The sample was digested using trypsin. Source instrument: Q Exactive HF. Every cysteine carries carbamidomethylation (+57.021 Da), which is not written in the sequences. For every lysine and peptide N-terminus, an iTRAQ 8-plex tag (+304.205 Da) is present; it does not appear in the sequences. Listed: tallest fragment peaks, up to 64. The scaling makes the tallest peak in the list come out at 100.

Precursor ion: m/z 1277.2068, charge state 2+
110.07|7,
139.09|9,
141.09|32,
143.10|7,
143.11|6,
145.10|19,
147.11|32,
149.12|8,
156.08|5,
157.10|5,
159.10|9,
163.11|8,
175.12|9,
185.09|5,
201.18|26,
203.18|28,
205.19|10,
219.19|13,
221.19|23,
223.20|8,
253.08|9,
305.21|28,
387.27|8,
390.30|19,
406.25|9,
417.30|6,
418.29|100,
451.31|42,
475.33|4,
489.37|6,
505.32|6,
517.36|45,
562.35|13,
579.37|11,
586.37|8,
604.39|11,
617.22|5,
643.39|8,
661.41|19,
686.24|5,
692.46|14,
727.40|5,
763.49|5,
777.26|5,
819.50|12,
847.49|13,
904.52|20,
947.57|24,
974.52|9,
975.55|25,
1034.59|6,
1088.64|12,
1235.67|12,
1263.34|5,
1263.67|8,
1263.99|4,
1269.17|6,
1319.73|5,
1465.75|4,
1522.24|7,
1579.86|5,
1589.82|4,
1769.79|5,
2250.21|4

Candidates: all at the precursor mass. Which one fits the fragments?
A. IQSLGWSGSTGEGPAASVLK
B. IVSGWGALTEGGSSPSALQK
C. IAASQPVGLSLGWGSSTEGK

Selected: B, IVSGWGALTEGGSSPSALQK. b and y ions matched: 2 for A, 15 for B and 2 for C.

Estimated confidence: high
Interpreted peaks: b1 418.29 | b2 517.36 | y1 451.31 | b7 975.55 | y6 947.57 | b6 904.52 | b4 661.41 | a1 390.30 | y3 692.46 | y2-17 562.35 | b5 847.49 | b8 1088.64 | a5 819.50 | y10 1235.67 | b3 604.39 | y2 579.37 | b3-18 586.37 | b4-18 643.39 | a2 489.37 | y7 1034.59 | y4 763.49 | y12 1465.75